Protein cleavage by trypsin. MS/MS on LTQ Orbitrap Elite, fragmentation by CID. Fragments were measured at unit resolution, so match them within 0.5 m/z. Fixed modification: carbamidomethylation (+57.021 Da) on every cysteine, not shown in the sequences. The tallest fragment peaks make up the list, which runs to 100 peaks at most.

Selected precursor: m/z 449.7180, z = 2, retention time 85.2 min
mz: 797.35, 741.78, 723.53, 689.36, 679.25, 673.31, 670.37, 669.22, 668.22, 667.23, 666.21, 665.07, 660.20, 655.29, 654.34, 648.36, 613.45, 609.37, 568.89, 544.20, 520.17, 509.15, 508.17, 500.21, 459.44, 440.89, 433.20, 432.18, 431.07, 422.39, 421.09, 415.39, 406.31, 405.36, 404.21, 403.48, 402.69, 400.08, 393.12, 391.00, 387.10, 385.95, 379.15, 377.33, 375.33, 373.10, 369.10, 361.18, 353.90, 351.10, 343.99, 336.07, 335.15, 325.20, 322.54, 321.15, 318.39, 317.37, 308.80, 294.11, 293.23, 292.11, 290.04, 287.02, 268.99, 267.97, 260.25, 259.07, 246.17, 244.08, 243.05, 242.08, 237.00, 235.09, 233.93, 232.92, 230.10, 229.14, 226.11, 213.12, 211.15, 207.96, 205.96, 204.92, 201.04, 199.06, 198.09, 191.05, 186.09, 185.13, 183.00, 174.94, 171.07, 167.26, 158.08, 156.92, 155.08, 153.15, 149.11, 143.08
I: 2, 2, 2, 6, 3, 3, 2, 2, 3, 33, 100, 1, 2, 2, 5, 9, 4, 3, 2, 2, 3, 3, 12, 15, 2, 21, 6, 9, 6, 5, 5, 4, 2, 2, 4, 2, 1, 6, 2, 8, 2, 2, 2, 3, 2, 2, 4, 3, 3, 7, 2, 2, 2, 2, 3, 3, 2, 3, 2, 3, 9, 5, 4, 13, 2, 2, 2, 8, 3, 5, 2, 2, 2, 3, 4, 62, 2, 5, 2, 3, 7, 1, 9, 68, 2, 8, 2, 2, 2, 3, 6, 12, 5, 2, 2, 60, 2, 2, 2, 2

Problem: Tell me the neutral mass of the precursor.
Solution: Taking the proton mass 1.00728 off the m/z and then multiplying by 2 gives 897.421 Da.

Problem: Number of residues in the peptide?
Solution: It contains 7 residues.

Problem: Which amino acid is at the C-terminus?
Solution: R, that is, arginine.

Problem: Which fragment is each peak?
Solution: 156.92 -> y_1-H2O, 174.94 -> y_1, 204.92 -> a_2, 232.92 -> b_2, 290.04 -> b_3, 361.18 -> y_2, 373.10 -> b_4-H2O, 391.00 -> b_4, 440.89 -> parent-H2O²⁺, 508.17 -> y_3, 509.15 -> y_3+i, 520.17 -> b_5-H2O, 666.21 -> y_5, 667.23 -> y_5+i

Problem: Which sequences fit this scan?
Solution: {"TMGTFWR": "secure, 99%"}

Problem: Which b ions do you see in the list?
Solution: b2, b3 and b4.

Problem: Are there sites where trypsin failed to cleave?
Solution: No, none.

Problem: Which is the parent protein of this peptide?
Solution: FAD:protein FMN transferase (apbE, P0AB86), residues 41 to 47.

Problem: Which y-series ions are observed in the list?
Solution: y1, y2, y3 and y5.